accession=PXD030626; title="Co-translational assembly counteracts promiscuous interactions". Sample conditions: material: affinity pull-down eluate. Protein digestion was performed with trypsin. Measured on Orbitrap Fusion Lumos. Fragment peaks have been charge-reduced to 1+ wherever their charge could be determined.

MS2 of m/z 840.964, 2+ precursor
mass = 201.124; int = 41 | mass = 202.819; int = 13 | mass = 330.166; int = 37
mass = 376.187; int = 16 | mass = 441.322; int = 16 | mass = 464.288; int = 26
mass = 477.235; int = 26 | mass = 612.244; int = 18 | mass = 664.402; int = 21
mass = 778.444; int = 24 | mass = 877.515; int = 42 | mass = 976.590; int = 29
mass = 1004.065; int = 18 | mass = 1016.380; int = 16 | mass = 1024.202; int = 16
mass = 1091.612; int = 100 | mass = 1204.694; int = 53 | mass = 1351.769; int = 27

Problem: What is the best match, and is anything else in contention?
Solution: SLEFIDVVNSLLGFK
Confidence: 0.99

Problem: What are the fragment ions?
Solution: [(201.124, "b2"), (330.166, "b3"), (376.187, "FID internal"), (464.288, "y4"), (477.235, "b4"), (664.402, "y6"), (778.444, "y7"), (877.515, "y8"), (976.590, "y9"), (1091.612, "y10"), (1204.694, "y11"), (1351.769, "y12")]

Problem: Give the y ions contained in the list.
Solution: y4, y6, y7, y8, y9, y10, y11 and y12.

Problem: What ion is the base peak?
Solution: m/z: 1091.612 | Ion: y10 | Description: the last 10 residues (DVVNSLLGFK), charge 1+

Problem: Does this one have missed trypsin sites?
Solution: Missed sites: 0.